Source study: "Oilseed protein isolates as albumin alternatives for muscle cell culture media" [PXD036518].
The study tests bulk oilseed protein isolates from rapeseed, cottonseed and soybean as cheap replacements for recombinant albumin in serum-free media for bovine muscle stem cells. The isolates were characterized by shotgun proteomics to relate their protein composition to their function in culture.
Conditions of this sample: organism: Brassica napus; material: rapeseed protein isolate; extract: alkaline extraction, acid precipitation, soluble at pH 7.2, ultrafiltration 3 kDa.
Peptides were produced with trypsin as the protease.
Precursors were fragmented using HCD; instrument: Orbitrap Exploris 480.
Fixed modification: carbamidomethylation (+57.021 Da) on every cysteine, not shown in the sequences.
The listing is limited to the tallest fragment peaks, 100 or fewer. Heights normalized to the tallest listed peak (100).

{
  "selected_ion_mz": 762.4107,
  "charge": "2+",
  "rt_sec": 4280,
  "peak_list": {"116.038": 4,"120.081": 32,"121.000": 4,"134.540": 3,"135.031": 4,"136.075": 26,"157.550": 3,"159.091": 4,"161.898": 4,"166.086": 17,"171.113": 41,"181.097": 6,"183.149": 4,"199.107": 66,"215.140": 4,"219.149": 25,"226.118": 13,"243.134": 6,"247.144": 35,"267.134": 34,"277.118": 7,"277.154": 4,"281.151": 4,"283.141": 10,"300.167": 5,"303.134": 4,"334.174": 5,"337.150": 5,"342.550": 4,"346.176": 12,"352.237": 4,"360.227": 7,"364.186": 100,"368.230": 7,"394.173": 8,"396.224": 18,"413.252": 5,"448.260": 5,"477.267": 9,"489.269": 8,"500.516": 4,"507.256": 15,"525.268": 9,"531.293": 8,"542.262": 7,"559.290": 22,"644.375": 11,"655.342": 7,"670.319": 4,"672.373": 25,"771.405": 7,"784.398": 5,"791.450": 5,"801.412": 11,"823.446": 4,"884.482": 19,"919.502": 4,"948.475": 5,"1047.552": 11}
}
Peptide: FVIEPQGLYLPTF (99%)
Formula: C76H110N14O19 | Calculated mass: 1522.8072 Da | Precursor mass error: -0.2 ppm | Bonds covered: 9 of 12 | Precursor neutral mass: 1522.807 Da
Fragment ions: 120.081 (immonium F) | 136.075 (immonium Y) | 166.086 (y1) | 171.113 (internal GL) | 181.097 (internal PT-H2O) | 199.107 (internal PT) | 215.140 (internal IE-CO) | 219.149 (a2) | 226.118 (internal PQ) | 243.134 (internal IE) | 247.144 (b2) | 267.134 (y2) | 277.154 (internal LY) | 283.141 (internal PQG) | 334.174 (internal GLY) | 346.176 (y3-H2O) | 360.227 (b3) | 364.186 (y3) | 396.224 (internal PQGL) | 477.267 (y4) | 489.269 (b4) | 559.290 (internal PQGLY) | 672.373 (internal PQGLYL) | 771.405 (b7) | 884.482 (b8) | 1047.552 (b9)